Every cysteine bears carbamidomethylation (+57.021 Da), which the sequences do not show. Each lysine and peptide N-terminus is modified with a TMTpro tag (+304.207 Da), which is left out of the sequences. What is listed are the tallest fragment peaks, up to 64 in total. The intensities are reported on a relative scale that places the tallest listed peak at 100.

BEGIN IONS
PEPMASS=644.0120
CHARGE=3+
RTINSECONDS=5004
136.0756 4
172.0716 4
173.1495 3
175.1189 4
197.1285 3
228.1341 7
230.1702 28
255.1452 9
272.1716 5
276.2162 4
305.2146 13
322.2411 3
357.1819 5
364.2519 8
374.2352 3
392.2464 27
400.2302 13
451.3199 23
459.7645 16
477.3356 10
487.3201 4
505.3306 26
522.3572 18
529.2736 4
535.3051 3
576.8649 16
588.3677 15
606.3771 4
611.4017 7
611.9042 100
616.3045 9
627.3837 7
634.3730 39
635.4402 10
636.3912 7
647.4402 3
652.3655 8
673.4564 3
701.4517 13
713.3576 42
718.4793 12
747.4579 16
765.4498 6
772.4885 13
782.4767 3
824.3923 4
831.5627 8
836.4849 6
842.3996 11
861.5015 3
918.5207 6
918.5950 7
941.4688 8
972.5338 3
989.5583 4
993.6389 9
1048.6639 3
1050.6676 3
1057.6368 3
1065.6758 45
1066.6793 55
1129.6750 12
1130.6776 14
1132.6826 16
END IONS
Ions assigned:
mz,ion
713.3576,y7
634.3730,b3
392.2464,b1
505.3306,b2
747.4579,b4
305.2146,intact tag
400.2302,y4
842.3996,y8
477.3356,a2
616.3045,y6
255.1452,y2-NH3
941.4688,y9
364.2519,a1
228.1341,int. GAV
918.5207,b6
272.1716,y2
357.1819,y7(2+)
175.1189,y1
824.3923,y8-H2O
606.3771,a3
487.3201,b2-H2O
529.2736,y5
989.5583,b7
861.5015,b5
972.5338,b7-NH3
Sequence: SLELNGAVEPSEGAPR [99%]
Modified residues: only the fixed ones; Molecular formula: C76[13C]7H137N21[15N]2O29; Calculated monoisotopic mass: 1929.0128 Da; Bonds covered: 14 of 15; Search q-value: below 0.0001; Source protein: Striatin-4 (STRN4, Q9NRL3); Taxon: Homo sapiens; Neutral mass: 1929.014 Da; Order not shown by the fragments: G13-A14

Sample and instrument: The material is from Homo sapiens. Protein cleavage by trypsin. Fragmentation was carried out by HCD, with Orbitrap Exploris 480 as the instrument.